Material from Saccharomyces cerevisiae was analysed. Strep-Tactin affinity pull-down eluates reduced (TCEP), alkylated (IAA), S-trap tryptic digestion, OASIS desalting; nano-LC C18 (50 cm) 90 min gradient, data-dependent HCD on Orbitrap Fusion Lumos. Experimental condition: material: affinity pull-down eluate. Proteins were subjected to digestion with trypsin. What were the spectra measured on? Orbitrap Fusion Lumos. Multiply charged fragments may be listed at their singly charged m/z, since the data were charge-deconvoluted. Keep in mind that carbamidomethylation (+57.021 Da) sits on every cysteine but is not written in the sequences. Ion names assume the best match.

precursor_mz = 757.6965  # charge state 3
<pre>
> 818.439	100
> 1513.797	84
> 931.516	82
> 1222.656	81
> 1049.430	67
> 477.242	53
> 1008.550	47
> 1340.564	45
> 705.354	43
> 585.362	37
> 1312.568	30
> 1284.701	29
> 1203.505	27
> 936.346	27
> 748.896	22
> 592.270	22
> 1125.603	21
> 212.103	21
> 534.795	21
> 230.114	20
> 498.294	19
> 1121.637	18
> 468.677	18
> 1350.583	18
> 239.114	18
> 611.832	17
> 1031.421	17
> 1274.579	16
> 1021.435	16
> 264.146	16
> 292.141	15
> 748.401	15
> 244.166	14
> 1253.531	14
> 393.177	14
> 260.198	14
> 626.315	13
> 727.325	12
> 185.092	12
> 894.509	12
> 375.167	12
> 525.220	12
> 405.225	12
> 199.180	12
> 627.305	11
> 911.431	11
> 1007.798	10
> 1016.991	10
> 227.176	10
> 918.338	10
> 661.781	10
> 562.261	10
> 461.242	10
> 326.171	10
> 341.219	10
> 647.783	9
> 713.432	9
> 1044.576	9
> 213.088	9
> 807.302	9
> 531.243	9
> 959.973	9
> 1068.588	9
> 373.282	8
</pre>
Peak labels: 199.18 -> int. LL-CO, 227.18 -> int. LL, 239.11 -> b2, 292.14 -> int. PGH, 405.23 -> int. LPGH, 468.68 -> b8^2+, 477.24 -> y5, 525.22 -> b9^2+, 534.80 -> y10^2+, 592.27 -> y6, 611.83 -> y12^2+, 661.78 -> b12-H2O^2+, 705.35 -> y7, 727.33 -> b13^2+, 807.30 -> b7, 818.44 -> y8, 918.34 -> b8-H2O, 931.52 -> y9, 936.35 -> b8, 959.97 -> y18^2+, 1016.99 -> y19^2+, 1021.44 -> a9, 1031.42 -> b9-H2O, 1049.43 -> b9, 1068.59 -> y10, 1125.60 -> y11, 1203.51 -> b11, 1222.66 -> y12, 1312.57 -> a12, 1340.56 -> b12
Match: HTNHSDDELPGHLLLDSGASR (confidence 99%)
Chemical formula: C94H147N31O35 | Intensity explained: 59% | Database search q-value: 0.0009 | Neutral mass: 2270.068 Da | Cleavage: one end was not made by the enzyme